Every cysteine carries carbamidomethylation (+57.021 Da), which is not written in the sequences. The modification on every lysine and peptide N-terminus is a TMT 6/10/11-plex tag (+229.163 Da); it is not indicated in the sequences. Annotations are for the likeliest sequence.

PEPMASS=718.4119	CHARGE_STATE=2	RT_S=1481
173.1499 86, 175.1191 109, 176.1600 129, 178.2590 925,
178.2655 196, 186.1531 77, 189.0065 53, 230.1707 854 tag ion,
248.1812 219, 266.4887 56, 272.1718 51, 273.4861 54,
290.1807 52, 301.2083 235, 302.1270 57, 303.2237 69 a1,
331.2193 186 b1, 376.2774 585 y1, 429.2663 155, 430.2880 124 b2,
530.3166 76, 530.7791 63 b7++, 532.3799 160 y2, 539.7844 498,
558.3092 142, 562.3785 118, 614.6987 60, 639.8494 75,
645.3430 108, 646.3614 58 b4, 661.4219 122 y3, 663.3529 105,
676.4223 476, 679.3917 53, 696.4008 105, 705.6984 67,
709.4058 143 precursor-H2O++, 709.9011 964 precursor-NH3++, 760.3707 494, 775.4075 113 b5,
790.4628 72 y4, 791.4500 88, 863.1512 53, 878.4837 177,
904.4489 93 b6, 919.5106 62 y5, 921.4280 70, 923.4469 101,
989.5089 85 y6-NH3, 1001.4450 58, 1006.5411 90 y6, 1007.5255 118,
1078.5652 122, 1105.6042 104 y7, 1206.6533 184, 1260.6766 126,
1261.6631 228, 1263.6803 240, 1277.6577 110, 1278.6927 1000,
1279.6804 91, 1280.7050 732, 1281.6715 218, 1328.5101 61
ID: TVSEEERK, probability 0.99
Mods: only the fixed ones
Molecular formula: C55[13C]8H108N14[15N]2O21
Calculated mass: 1434.8084 Da
Error: +0.6 ppm
Matched intensity: 31%
Bonds covered: 7 of 7
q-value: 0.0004
Order not shown by the fragments: none

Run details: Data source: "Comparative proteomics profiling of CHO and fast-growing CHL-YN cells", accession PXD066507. Species sampled: Cricetulus griseus. Sample conditions: tmt channels: CHO-K1-IgG cells, CHL-YN-IgG cells, lung tissue (triplicates); fraction: 23. Proteins were digested with trypsin. The instrument in this experiment was Orbitrap Fusion Lumos; ions were fragmented by HCD.